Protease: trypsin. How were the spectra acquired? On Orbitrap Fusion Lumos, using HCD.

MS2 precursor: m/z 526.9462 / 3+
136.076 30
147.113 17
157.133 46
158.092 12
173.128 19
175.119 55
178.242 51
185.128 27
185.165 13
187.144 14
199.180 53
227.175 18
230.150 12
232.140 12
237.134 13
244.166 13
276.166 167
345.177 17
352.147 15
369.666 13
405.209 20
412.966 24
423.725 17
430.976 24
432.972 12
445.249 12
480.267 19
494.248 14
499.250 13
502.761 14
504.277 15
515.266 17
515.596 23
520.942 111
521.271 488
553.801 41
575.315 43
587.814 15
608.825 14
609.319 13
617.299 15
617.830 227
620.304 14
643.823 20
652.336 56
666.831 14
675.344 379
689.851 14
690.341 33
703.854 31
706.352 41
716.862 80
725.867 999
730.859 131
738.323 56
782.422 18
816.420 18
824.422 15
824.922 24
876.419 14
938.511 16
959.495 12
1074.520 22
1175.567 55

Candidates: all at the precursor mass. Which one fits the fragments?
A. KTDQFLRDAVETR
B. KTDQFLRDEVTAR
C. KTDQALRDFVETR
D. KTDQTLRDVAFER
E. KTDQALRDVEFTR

Option: A; peptide: KTDQFLRDAVETR.

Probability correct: 99%
Fragment matches:
y1: 175.119
y2: 276.166
y3: 405.209
y4: 504.277
y5: 575.315
y6: 690.341
y7(2+): 423.725
y8(2+): 480.267
y9(2+): 553.801
y10(2+): 617.830
y11(2+): 675.344
y12(2+): 725.867
b2: 230.150
b3: 345.177
b5: 620.304
b7(2+): 445.249
b8(2+): 502.761
b10(2+): 587.814
b11(2+): 652.336
y1-NH3: 158.092
y10-H2O(2+): 608.825
y10-NH3(2+): 609.319
y11-NH3(2+): 666.831
y12-H2O(2+): 716.862
b8-NH3(2+): 494.248
b11-NH3(2+): 643.823
p-H2O(3+): 520.942
p-NH3(3+): 521.271